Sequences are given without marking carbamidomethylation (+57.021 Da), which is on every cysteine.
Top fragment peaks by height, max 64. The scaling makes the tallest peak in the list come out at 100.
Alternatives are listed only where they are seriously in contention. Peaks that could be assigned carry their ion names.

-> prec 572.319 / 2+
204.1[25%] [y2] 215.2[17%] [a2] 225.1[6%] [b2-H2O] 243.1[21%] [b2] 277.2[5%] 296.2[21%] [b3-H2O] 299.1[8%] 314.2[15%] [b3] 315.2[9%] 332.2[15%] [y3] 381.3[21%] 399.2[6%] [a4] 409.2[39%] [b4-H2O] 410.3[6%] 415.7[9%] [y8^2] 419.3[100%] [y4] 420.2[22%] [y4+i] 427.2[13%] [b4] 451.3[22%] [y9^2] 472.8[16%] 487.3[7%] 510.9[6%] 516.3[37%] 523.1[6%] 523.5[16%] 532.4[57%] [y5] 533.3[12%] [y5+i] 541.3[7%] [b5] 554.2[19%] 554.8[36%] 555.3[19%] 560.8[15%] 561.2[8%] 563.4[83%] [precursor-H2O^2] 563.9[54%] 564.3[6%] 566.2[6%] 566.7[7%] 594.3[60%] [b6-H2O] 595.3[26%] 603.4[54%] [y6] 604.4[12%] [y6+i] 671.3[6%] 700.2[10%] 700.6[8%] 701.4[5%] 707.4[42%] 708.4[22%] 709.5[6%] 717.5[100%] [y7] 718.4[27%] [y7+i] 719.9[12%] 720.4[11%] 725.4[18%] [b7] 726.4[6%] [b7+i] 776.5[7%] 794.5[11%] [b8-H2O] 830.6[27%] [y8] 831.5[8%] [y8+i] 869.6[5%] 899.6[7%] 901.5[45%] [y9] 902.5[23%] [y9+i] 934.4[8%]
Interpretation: EIALNALSQGK
Conf.: 0.99
Elemental formula: C49H86N14O17; Calculated monoisotopic mass: 1142.6295 Da; Matched intensity: 65%; Protein: Calponin-homology (CH) domain-containing protein (AB1Y20_010814, A0AB34ISG1); Location: 1504-1514; Measured neutral mass: 1142.623 Da; Order not fixed by the main ion series: E1-I2, G10-K11

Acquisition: The biological material was derived from Prymnesium parvum. The sample: strain: 12B1; material: lyophilized cell pellet; extract: tryptic peptides (urea/SDS lysate). Proteolysis: trypsin. Instrument used: Orbitrap Fusion. Fragmentation used: CID. Fragment m/z values are accurate only to about 0.5.